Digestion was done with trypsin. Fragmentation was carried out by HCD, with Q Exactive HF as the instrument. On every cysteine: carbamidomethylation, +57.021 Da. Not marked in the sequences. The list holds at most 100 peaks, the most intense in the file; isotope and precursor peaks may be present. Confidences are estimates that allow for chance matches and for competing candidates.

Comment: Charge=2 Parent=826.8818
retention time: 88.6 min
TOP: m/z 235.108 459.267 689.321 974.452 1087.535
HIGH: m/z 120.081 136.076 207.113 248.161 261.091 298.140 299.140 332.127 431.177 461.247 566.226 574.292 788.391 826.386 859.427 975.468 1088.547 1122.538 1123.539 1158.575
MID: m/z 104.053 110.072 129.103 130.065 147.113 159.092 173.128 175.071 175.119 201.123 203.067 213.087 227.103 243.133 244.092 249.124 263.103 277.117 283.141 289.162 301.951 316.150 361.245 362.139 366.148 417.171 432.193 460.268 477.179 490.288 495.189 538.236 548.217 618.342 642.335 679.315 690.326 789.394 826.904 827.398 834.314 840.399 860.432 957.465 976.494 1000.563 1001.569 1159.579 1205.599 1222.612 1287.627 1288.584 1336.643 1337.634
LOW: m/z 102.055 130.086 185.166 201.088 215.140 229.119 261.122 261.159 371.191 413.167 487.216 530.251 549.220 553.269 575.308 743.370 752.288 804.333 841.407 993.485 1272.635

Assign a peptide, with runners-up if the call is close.
SFMEAIDAVDN[Deamidated]GINR (firm)

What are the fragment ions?
102.055 (E immonium), 104.053 (M immonium), 120.081 (F immonium), 175.119 (y1), 201.088 (int EA), 201.123 (int ID-CO), 207.113 (a2), 229.119 (int ID), 235.108 (b2), 261.091 (int ME), 289.162 (y2), 332.127 (int MEA), 366.148 (b3), 371.191 (int AIDA), 459.267 (y4), 460.268 (y4 isotope), 477.179 (b4-H2O), 495.189 (b4), 538.236 (a5), 548.217 (b5-H2O), 549.220 (b5-H2O isotope), 566.226 (b5), 574.292 (y5), 679.315 (b6), 689.321 (y6), 690.326 (y6 isotope), 788.391 (y7), 789.394 (y7 isotope), 859.427 (y8), 860.432 (y8 isotope), 974.452 (y9), 1087.535 (y10), 1088.547 (y10 isotope), 1158.575 (y11), 1159.579 (y11 isotope), 1287.627 (y12)

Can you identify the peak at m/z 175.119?
At m/z 175.119 the ion is y1, which denotes the last residue (R), charge 1+.

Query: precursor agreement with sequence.
From the calculated m/z, 826.8829, an error of -1.3 ppm follows.